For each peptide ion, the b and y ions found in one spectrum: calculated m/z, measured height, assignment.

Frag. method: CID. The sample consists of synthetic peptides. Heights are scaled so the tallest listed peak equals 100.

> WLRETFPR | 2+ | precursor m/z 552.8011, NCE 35
175.1190/15.9 (y1)|272.1717/49.3 (y2)|300.1707/10.1 (b2)|325.1689/2.9 (y5²⁺)|
403.2194/21.7 (y6²⁺)|417.2189/2.9 (b6²⁺)|419.2401/20.3 (y3)|456.2718/26.1 (b3)|
459.7614/11.6 (y7²⁺)|465.7452/2.9 (b7²⁺)|520.2878/98.5 (y4)|585.3143/55.1 (b4)|
649.3304/65.2 (y5)|686.3621/14.5 (b5)|805.4315/26.1 (y6)|833.4304/100.0 (b6)|
930.4832/26.1 (b7)

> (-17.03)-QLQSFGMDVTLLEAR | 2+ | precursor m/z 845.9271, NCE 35
246.1561/10.0 (y2)|353.1819/14.0 (b3)|375.1987/44.0 (y3)|401.2451/10.0 (y7²⁺)|
440.2140/11.0 (b4)|458.7585/4.0 (y8²⁺)|488.2827/63.0 (y4)|524.2788/6.0 (y9²⁺)|
552.7896/7.0 (y10²⁺)|587.2824/17.0 (b5)|601.3668/50.0 (y5)|626.3237/9.0 (y11²⁺)|
644.3038/30.0 (b6)|669.8397/9.0 (y12²⁺)|702.4145/66.0 (y6)|733.8690/17.0 (y13²⁺)|
775.3444/24.0 (b7)|790.4111/9.0 (y14²⁺)|801.4828/42.0 (y7)|890.3713/10.0 (b8)|
916.5098/46.0 (y8)|989.4397/51.0 (b9)|1047.5503/16.0 (y9)|1090.4874/30.0 (b10)|
1104.5718/100.0 (y10)|1203.5714/23.0 (b11)|1251.6401/13.0 (y11)|1316.6555/80.0 (b12)|
1338.6722/8.0 (y12)|1445.6981/30.0 (b13)|1516.7352/9.0 (b14)

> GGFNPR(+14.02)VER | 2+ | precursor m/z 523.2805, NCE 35
175.1190/38.0 (y1)|262.1186/26.0 (b3)|287.1770/2.0 (y4²⁺)|304.1616/9.0 (y2)|
335.7034/21.0 (y5²⁺)|376.1616/7.0 (b4)|392.7249/8.0 (y6²⁺)|403.2299/17.0 (y3)|
436.2247/1.0 (b8²⁺)|466.2591/11.0 (y7²⁺)|473.2143/1.0 (b5)|494.7698/34.0 (y8²⁺)|
643.3311/9.0 (b6)|670.3995/4.0 (y5)|742.3995/7.0 (b7)|784.4424/1.0 (y6)|
871.4421/100.0 (b8)